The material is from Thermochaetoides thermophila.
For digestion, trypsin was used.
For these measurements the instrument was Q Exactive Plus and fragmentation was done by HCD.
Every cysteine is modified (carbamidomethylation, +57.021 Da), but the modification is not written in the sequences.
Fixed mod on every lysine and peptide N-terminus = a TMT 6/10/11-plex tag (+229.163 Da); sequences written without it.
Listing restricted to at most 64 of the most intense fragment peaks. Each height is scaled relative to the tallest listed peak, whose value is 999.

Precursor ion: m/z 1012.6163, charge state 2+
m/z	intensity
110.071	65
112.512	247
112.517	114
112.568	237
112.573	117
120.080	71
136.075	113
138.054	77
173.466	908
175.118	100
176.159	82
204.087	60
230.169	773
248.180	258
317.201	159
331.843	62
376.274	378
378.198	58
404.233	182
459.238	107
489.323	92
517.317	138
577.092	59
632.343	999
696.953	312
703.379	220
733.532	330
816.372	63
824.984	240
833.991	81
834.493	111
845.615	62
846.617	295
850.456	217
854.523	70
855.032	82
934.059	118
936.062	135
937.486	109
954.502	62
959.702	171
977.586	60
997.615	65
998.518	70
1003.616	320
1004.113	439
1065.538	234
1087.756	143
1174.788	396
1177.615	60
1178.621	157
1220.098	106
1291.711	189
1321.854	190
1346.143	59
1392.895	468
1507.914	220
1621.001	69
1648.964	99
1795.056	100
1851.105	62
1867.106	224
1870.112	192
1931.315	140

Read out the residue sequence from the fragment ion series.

A precursor at m/z 1012.6163 with charge 2+ means a neutral mass of 2023.218 Da.

y series, read from the C-terminus, beginning at water plus a proton (19.018):
y1 376.274: +357.256 = K(+229.16)
y2 733.532: +357.258 = K(+229.16)
y3 846.617: +113.085 = L/I
y4 959.702: +113.085 = L/I
y5 1087.756: +128.054 = Q
y6 1174.788: +87.032 = S
y7 1321.854: +147.066 = F
y8 1392.895: +71.041 = A
y9 1507.914: +115.019 = D
y10 1621.001: +113.087 = L/I
Gap from the last y ion to MH+: 403.22 = possibly S + S, after taking off the terminal +229.16

The b series is read from the N-terminus and starts from a proton (1.007):
b1 317.201: +316.194 = S with the terminal +229.16
b2 404.233: +87.032 = S
b3 517.317: +113.084 = L/I
b4 632.343: +115.026 = D
b5 703.379: +71.036 = A
b6 850.456: +147.077 = F
b7 937.486: +87.030 = S
b8 1065.538: +128.052 = Q
b9 1178.621: +113.083 = L/I
b10 1291.711: +113.090 = L/I
b11 1648.964: +357.253 = K(+229.16)
Interval from the last b ion to the full peptide (MH+ less H2O): 357.25 = K(+229.16)

The matching sequence is SSIDAFSQIIKK, which has a calculated mass of 2023.229 Da. These steps cannot tell L from I.

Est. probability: 99%
Interpreted peaks:
120.080,imm. F
230.169,tag ion
317.201,b_1
376.274,y_1
404.233,b_2
489.323,a_3
517.317,b_3
632.343,b_4
696.953,y_8++
703.379,b_5
733.532,y_2
824.984,b_11++
846.617,y_3
850.456,b_6
854.523,y_11++
855.032,y_11++ 13C
937.486,b_7
959.702,y_4
1003.616,p-H2O++
1004.113,p-NH3++
1065.538,b_8
1087.756,y_5
1174.788,y_6
1178.621,b_9
1291.711,b_10
1321.854,y_7
1392.895,y_8
1507.914,y_9
1621.001,y_10
1648.964,b_11